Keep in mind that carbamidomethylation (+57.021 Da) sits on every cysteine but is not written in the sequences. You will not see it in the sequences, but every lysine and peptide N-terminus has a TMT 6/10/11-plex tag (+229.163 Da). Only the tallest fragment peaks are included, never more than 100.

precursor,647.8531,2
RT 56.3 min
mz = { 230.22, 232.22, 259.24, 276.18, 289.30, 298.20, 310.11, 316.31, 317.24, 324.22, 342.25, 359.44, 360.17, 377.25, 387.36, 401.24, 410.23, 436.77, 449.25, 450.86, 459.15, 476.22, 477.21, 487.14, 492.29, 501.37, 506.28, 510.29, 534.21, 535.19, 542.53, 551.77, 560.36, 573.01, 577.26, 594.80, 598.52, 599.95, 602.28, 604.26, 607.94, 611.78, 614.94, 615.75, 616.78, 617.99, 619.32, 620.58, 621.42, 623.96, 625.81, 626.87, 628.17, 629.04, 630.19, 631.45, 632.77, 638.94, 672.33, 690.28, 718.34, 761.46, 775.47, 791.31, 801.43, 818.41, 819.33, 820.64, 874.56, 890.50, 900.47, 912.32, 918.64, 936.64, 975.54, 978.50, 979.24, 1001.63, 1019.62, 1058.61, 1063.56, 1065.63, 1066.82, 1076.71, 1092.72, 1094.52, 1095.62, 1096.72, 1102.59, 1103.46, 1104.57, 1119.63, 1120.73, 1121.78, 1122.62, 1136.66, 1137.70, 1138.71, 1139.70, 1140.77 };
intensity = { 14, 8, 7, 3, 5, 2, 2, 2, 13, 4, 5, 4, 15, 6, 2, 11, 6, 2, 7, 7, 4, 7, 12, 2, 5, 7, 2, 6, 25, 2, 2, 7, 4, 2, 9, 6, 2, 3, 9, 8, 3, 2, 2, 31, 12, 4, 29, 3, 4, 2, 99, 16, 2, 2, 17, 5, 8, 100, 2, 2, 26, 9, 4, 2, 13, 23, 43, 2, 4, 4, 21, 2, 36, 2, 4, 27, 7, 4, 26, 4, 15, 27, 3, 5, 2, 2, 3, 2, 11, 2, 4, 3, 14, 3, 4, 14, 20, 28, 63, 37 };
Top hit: SCGIATVTTR
Probability correct: 0.99
Other contenders: none
Mods: only the fixed ones; Calculated mass: 1293.6914 Da; Intensity explained: 44%; Backbone bonds with an ion: 8 of 9; Protein match: CCR4-NOT transcription complex subunit 1 (PAPYR_2662, A0ABQ8UNT2); Protein positions: 1516-1525; Order taken from the database: I4-A5
Annotation:
276.18	y2
317.24	b1
360.17	y3-NH3
377.25	y3
449.25	a2
476.22	y4
477.21	b2
506.28	a3
534.21	b3
535.19	b3 13C
560.36	y5-NH3
577.26	y5
619.32	a4
638.94	precursor-H2O++
718.34	b5
761.46	y7
801.43	b6-H2O or y8-NH3
818.41	y8
819.33	b6
900.47	b7-H2O
918.64	b7
978.50	y9
1001.63	b8-H2O
1019.62	b8
1102.59	b9-H2O
1103.46	b9-H2O 13C
1120.73	b9
1121.78	b9 13C

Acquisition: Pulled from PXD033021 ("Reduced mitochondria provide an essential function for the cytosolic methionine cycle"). The sample originates from Paratrimastix pyriformis. Digest: trypsin. Acquired on Orbitrap Fusion with CID. Fragments were measured at unit resolution, so match them within 0.5 m/z.